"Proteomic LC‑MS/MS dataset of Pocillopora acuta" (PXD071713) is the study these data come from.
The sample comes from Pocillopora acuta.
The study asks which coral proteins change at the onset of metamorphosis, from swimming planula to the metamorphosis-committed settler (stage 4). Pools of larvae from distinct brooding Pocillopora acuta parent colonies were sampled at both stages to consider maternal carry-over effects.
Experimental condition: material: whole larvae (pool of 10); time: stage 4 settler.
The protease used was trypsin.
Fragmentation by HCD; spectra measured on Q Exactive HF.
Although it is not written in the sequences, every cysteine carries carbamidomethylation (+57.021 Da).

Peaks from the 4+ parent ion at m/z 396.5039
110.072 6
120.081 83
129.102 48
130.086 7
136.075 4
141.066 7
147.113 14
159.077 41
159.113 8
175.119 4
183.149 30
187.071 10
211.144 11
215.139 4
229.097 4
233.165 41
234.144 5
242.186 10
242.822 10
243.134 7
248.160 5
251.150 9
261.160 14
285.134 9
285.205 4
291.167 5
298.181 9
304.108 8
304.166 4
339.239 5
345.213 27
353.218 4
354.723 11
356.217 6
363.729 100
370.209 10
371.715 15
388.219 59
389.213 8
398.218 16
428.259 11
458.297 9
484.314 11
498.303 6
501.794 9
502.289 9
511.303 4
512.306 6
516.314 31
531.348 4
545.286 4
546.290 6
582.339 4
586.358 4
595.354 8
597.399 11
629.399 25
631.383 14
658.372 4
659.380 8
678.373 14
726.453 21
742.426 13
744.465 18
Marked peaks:
* 120.08 = immonium F
* 129.10 = y_1-H2O
* 130.09 = y_1-NH3
* 147.11 = y_1
* 183.15 = internal IP-CO
* 211.14 = internal IP
* 215.14 = internal IE-CO
* 233.17 = internal IF-CO
* 234.14 = y_2
* 242.19 = b_2
* 242.82 = y_7(3+)
* 243.13 = internal IE
* 261.16 = internal IF
* 291.17 = y_3
* 339.24 = internal PLK
* 354.72 = y_7-H2O(2+)
* 356.22 = internal IEI
* 363.73 = y_7(2+)
* 370.21 = y_4-H2O
* 388.22 = y_4
* 484.31 = b_4
* 498.30 = y_5-H2O
* 516.31 = y_5
* 597.40 = b_5
* 629.40 = y_6
* 726.45 = y_7
* 744.47 = b_6
Top candidate: LKIEIFIPLKPGSK
Estimated confidence: very strong
Close rivals: none
Chemical formula: C77H131N17O18
Error: +0.4 ppm
Bond coverage: 11 of 13
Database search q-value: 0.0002
Residues the ladder does not order: L1-K2, I3-E4
Likely co-fragmented peptide: DAFLFHIPTK (3+, m/z 396.88): b_2 187.07, y_2 248.16, y_3 345.21, y_4 458.30, y_5 595.35, y_6 742.43